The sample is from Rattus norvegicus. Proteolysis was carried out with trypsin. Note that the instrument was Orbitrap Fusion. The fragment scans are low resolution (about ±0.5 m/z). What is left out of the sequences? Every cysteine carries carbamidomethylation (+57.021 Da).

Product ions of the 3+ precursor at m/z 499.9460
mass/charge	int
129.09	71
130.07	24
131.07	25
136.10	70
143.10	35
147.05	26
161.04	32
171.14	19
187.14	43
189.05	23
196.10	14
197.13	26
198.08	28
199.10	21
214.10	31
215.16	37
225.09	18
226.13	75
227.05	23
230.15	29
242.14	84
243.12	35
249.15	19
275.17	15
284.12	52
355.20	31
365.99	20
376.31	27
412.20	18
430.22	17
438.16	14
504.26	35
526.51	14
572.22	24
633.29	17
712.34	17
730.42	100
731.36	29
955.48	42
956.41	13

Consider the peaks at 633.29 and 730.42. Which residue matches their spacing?
It works out to 97.13, which fits proline (P) (residue mass 97.05).

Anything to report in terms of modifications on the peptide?
None to report.

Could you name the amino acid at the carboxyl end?
Lysine (K).

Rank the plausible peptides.
STLQLPQPEGATKK (prob. 99%)

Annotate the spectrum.
y1-H2O 129.09, y1 147.05, a2 161.04, b2-H2O 171.14, b2 189.05, y2 275.17, b3-H2O 284.12, y7²⁺ 365.99, y3 376.31, b4-H2O 412.20, y5 504.26, b10²⁺ or y10-NH3²⁺ 526.51, y6 633.29, y7-H2O 712.34, y7 730.42, y7 iso1 731.36, y9 955.48, y9 iso1 956.41

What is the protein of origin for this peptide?
Regulating synaptic membrane exocytosis protein 3 (Rims3, Q9JIR3), residues 65 to 78.

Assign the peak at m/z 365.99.
Peak at m/z 365.99, assigned y7²⁺: the last 7 residues (PEGATKK), charge 2+.

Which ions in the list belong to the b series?
b2.